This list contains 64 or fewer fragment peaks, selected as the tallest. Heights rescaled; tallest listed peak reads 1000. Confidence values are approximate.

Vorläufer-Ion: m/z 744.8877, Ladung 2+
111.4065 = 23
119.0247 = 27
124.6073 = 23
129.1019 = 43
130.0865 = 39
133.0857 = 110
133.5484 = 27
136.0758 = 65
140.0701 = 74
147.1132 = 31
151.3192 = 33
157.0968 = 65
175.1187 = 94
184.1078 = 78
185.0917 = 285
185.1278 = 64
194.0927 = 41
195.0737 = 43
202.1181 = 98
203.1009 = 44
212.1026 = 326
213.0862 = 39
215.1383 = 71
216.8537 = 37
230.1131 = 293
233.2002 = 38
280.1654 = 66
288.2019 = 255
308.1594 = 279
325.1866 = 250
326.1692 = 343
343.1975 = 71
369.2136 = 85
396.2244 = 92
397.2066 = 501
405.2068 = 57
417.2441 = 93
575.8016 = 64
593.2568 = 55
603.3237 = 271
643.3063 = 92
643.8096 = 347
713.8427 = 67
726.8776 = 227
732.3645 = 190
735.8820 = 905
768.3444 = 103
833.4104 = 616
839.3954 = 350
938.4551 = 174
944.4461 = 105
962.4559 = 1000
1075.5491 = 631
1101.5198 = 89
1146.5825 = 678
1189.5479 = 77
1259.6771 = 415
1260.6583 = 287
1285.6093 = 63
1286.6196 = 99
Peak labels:
962.46: y7
735.88: parent-H2O^2
1146.58: y9
1075.55: y8
833.41: y6
397.21: b4-NH3
326.17: b3-NH3
212.10: b2-H2O
230.11: b2
603.32: y4
288.20: y2
325.19: b3-H2O
732.36: y5
944.45: y7-H2O
202.12: a2
175.12: y1
417.24: y3
396.22: b4-H2O
215.14: internal-TL
343.20: b3
185.13: internal-LA
213.09: b2-NH3
Top candidate: QTLALETEWELR
Assignment confidence: almost certain
Share of listed intensity explained: 63%; Protein match: ER membrane protein complex subunit 1 (EMC1, Q8N766); Protein's organism: Homo sapiens; Residues whose order the peaks leave open: Q1-T2

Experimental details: The origin of the sample is Homo sapiens. Fragmented by HCD.